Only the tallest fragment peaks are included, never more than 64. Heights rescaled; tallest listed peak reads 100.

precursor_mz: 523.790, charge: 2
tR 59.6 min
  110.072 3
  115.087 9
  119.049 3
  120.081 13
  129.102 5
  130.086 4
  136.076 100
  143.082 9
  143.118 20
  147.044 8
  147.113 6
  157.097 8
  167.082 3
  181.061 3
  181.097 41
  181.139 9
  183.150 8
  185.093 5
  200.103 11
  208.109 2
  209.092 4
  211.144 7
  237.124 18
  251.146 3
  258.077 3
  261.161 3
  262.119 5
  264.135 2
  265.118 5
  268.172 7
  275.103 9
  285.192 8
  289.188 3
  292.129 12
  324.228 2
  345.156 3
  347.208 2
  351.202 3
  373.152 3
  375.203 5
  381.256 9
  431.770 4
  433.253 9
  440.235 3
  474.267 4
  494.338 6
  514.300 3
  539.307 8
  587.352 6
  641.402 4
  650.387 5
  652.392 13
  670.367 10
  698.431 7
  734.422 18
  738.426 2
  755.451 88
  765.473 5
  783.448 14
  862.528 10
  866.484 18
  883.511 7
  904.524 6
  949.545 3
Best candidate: YQGGFLISR(+6), 0.99
PTMs: a heavy SILAC label on R9 | Intensity explained: 50% | Cleavages seen: 8 of 8 | Source protein: Puromycin-sensitive aminopeptidase (NPEPPS, P55786) | Residues: 842-850 | Protein's organism: Homo sapiens | Order not shown by the fragments: none
Identified fragments: {"immonium F": 120.081, "immonium Y": 136.076, "y1": 181.139, "y2-NH3": 251.146, "FL internal": 261.161, "GGF internal": 262.119, "a2": 264.135, "y2": 268.172, "b2-NH3": 275.103, "b2": 292.129, "GGFL internal": 375.203, "y3": 381.256, "y8-H2O++": 433.253, "y4": 494.338, "y5": 641.402, "y6": 698.431, "y7-NH3": 738.426, "y7": 755.451, "y8-NH3": 866.484, "y8": 883.511}

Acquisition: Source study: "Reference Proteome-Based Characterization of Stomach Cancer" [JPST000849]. The sample was sourced from Homo sapiens. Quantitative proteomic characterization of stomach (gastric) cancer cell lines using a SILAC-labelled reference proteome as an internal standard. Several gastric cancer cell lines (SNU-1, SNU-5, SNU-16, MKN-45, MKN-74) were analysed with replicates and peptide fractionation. Gastric cancer cell lysates mixed with a heavy SILAC-labelled reference proteome, digested, peptides fractionated, and fractions analysed by LC-MS/MS on a Q Exactive. The sample: strain: SNU-1; material: cells; health: stomach cancer; fraction: fraction 7. Proteolytic enzyme: trypsin. Instrument: Q Exactive (fragmentation by HCD).